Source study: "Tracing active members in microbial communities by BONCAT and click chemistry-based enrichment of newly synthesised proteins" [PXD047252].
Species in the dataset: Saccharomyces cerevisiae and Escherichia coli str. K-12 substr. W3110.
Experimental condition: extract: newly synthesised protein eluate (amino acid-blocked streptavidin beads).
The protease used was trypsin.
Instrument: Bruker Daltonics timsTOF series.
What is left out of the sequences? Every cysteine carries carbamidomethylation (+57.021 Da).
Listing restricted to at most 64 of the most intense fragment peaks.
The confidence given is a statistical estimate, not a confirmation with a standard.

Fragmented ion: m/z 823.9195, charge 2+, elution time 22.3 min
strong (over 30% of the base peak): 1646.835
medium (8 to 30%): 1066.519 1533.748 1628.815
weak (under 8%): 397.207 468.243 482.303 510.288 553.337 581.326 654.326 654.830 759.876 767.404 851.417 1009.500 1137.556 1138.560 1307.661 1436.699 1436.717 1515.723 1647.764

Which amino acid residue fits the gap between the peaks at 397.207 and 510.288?
The difference is 113.081, which corresponds to leucine or isoleucine (L/I), residue mass 113.084.

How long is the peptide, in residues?
16 amino acid residues.

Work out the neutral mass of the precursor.
Take the m/z, subtract 1.00728, multiply what remains by 2, and you get 1645.824 Da.

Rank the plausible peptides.
IPEGLAGGTEGKFNEK, very strong

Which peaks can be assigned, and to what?
851.417  y7
1009.500  y9
1066.519  y10
1137.556  y11
1307.661  y13
654.326  y13^2+
1436.699  y14
1533.748  y15
397.207  b4
510.288  b5
581.326  b6
1515.723  y15-H2O
553.337  a6
1646.835  prec
468.243  int PEGLA
654.830  y13^2+ isotope
1138.560  y11 isotope

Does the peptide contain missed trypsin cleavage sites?
Yes: after K12 (1 in all).

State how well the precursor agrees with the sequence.
Calculated m/z 823.9229 implies an error of -4.1 ppm.

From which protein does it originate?
Ferrienterobactin receptor (fepA, P05825, Escherichia coli), residues 339 to 354.